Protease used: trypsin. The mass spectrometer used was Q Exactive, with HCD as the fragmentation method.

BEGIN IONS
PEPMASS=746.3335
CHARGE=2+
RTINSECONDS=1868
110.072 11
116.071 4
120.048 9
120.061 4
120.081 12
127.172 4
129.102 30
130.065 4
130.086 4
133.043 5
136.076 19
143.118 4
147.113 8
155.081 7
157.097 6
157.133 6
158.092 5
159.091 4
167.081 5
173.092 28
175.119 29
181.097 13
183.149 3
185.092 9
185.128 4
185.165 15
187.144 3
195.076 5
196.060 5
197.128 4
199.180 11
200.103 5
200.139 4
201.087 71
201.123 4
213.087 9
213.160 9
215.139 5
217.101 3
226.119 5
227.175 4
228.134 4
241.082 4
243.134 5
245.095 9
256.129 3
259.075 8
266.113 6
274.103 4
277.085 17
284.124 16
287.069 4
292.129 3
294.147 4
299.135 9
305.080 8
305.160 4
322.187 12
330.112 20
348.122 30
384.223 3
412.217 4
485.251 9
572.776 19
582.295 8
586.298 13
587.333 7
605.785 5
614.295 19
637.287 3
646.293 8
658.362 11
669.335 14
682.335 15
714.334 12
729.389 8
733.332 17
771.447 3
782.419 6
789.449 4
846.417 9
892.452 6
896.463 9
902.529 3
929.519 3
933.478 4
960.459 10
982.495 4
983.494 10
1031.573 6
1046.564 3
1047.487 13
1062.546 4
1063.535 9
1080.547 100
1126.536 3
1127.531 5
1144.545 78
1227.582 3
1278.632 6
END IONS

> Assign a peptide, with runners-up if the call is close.
AEM[Oxidation]PSNIM[Oxidation]TYFR (99%)

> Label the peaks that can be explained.
F immonium: 120.081
Y immonium: 136.076
y1-NH3: 158.092
a2: 173.092
y1: 175.119
b2: 201.087
b3-CH4SO: 284.124
PSN internal: 299.135
y2-NH3: 305.160
y2: 322.187
b3-H2O: 330.112
b3: 348.122
PSNI internal: 412.217
y3: 485.251
y9++: 572.776
y4: 586.298
y10-CH4SO++: 614.295
y10-H2O++: 637.287
y10++: 646.293
y5-CH4SO: 669.335
prec-CH4SO++: 714.334
y5: 733.332
y6-CH4SO: 782.419
y6: 846.417
y7-CH4SO: 896.463
y7: 960.459
y8-CH4SO: 983.494
y8: 1047.487
y9-CH4SO: 1080.547
y9-H2O: 1126.536
y9: 1144.545
y10-CH4SO: 1227.582
Likely co-fragmented peptide: AGPLVGHTEAIC[Carbamidomethyl]TGTLAGANAVR [z=3] - b3 226.119, y7 658.362, y8 771.447, y10 929.519, b10 933.478, b11 1046.564